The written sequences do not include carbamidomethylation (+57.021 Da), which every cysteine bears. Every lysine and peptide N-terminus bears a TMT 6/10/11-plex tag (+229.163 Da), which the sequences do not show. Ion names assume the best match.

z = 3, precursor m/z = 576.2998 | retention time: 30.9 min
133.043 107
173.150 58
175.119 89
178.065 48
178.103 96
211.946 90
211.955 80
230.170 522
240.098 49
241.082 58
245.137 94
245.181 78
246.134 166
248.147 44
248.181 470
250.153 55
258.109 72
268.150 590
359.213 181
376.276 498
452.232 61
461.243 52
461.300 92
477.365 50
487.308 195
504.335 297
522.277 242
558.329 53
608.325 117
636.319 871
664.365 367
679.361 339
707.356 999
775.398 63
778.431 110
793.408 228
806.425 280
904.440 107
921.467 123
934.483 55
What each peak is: 376.276 -> y1, 504.335 -> y2, 664.365 -> y3, 793.408 -> y4, 921.467 -> y5, 359.213 -> b1, 522.277 -> b2, 636.319 -> b3, 707.356 -> b4, 806.425 -> b5, 934.483 -> b6, 487.308 -> y2-NH3, 775.398 -> y4-H2O, 904.440 -> y5-NH3, 452.232 -> y5-H2O^2, 608.325 -> a3, 679.361 -> a4, 778.431 -> a5, 240.098 -> internal QE-H2O, 258.109 -> internal QE, 133.043 -> Imm-C(cam), 230.170 -> cleaved tag
Top hit: EYNAVQECQK (0.99)
PTMs: only the fixed ones; Molecular formula: C68[13C]8H121N17[15N]2O24S; Precursor error: +0.8 ppm; Explained intensity: 72%; Cleavages seen: 9 of 9; Stretches of unproven order: none

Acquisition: The sample analysed here came from Synechococcus elongatus PCC 7942 = FACHB-805. Recorded for this sample: strain: PCC 7942; method: TMT labelling, nanoLC-MS/MS Q Exactive HF-X, HCD DDA; mixed conditions: uninduced, 2 h induced, 4 h induced degron system (3 replicates each). Digestion of the proteins employed trypsin.